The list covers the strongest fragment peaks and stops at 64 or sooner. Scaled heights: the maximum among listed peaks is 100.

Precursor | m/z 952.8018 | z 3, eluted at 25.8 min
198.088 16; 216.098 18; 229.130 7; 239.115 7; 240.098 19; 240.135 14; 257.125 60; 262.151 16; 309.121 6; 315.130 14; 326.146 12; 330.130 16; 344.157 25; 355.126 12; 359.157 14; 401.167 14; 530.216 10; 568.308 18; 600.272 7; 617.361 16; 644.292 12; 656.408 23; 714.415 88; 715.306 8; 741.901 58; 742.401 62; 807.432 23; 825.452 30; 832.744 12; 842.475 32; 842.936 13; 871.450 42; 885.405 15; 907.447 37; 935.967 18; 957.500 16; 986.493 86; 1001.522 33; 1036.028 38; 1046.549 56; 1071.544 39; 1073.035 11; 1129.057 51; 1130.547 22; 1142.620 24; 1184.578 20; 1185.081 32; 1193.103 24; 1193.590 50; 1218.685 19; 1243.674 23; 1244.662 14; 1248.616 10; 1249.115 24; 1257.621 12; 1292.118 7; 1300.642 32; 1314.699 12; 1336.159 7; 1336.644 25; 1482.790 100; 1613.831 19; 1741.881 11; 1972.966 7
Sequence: NAASQQDAVTEGAMPAATGKDQPPSTGKK - 0.99
Formula: C117H194N36O45S
Calculated monoisotopic mass: 2855.3719 Da
Share of listed intensity explained: 75%
Backbone bonds with an ion: 20 of 28
Protein: Myb-binding protein 1A (Mybbp1a, Q7TPV4)
Organism: Mus musculus
Precursor neutral mass: 2855.384 Da
Residues the ladder does not order: N1-A2, P15-A16, G19-K20, P24-K29
Fragment ions: y6 617.361, y7 714.415, y8 842.475, y9 957.500, y11 1142.620, y12 1243.674, y13 1314.699, y15 1482.790, y15 2+ 741.901, y16 1613.831, y16 2+ 807.432, y17 2+ 842.936, y18 1741.881, y18 2+ 871.450, y19 2+ 935.967, y20 2+ 986.493, y21 2+ 1036.028, y22 2+ 1071.544, y23 2+ 1129.057, y24 2+ 1193.103, y26 2+ 1300.642, y27 2+ 1336.159, b3 257.125, b4 344.157, b6 600.272, b7 715.306, b9 885.405, y8-NH3 825.452, y24-NH3 2+ 1184.578, y25-NH3 2+ 1248.616, y26-NH3 2+ 1292.118, b3-H2O 239.115, b3-NH3 240.098, b4-H2O 326.146, a3 229.130, int(SQ-H2O) 198.088, int(SQ) 216.098, int(PAA) 240.135, int(QDA) 315.130, int(TEGA) 359.157, int(PPSTGK) 568.308, y15 2+ M+1 742.401, y24-NH3 2+ M+1 1185.081, y25-NH3 2+ M+1 1249.115

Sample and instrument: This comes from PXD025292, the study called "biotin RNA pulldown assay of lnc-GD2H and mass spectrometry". The sample was taken from Mus musculus. Cleavage enzyme: trypsin. Instrument used: Q Exactive.